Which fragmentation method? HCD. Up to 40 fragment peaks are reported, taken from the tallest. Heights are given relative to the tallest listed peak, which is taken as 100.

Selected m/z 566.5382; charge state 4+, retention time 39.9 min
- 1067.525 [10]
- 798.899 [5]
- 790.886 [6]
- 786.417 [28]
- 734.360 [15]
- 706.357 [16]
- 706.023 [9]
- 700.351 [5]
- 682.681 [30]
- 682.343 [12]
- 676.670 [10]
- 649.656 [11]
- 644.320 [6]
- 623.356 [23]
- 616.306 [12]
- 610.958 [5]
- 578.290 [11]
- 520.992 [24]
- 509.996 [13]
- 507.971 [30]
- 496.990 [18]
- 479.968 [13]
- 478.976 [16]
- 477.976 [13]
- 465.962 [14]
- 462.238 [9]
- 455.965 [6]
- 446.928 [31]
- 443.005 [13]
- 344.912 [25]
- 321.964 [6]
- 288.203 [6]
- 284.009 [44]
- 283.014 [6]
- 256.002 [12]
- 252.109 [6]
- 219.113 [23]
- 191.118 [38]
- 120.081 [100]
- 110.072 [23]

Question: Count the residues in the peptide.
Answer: Its length is 20 residues.

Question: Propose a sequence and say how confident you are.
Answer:
#1 FAVVNHQGTLESGHYTSFIR: 99%

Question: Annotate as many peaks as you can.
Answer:
imm(H) 110.072
imm(F) 120.081
a2 191.118
b2 219.113
int. NH 252.109
y2 288.203
y7++ 462.238
y15+++ 578.290
y16+++ 616.306
y5 623.356
y18+++ 682.343
y19+++ 706.023
y19+++ isotope 706.357
y13++ 734.360
y6 786.417
y9 1067.525

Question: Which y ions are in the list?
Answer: y2, y5, y6, y7, y9, y13, y15, y16, y18 and y19.

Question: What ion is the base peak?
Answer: m/z 120.081 is assigned as imm(F), that is, the immonium ion of phenylalanine.

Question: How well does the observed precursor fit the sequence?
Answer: Error +2.4 ppm vs. calculated m/z 566.5368.

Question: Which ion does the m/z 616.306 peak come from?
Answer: At m/z 616.306 the ion is y16+++, which denotes the last 16 residues (NHQGTLESGHYTSFIR), charge 3+.